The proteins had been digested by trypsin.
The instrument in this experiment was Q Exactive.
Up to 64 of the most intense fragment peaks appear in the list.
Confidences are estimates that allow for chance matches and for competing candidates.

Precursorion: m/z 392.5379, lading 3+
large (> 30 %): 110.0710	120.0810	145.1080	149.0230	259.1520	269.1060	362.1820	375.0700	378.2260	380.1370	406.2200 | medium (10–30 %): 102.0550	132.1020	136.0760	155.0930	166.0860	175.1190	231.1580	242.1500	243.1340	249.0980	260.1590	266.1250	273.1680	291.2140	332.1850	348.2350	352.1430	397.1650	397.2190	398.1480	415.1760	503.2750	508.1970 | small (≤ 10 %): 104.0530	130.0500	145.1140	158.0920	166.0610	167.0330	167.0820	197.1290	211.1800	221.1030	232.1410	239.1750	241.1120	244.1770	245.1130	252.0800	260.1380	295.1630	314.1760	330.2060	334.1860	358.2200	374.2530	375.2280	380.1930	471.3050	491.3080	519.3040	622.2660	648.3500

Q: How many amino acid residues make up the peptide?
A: A total of 8 residues.

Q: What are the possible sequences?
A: (itraq4)-NFLEMHQL
Estimated probability: 0.99

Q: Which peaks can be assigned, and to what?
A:
  102.0550 imm(E)
  104.0530 imm(M)
  110.0710 imm(H)
  120.0810 imm(F)
  132.1020 y1
  145.1080 cleaved tag
  231.1580 a1
  242.1500 y2-H2O
  243.1340 y2-NH3
  259.1520 b1
  260.1590 y2
  378.2260 a2
  380.1370 internal EMH-H2O
  380.1930 y3-NH3
  397.1650 internal MHQ
  397.2190 y3
  398.1480 internal EMH
  406.2200 b2
  491.3080 a3
  519.3040 b3
  648.3500 b4

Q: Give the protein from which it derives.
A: Phosphoserine aminotransferase (Psat1, Q99K85), residues 363 to 370.

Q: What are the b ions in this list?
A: b1, b2, b3 and b4.

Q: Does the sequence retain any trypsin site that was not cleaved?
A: None were missed.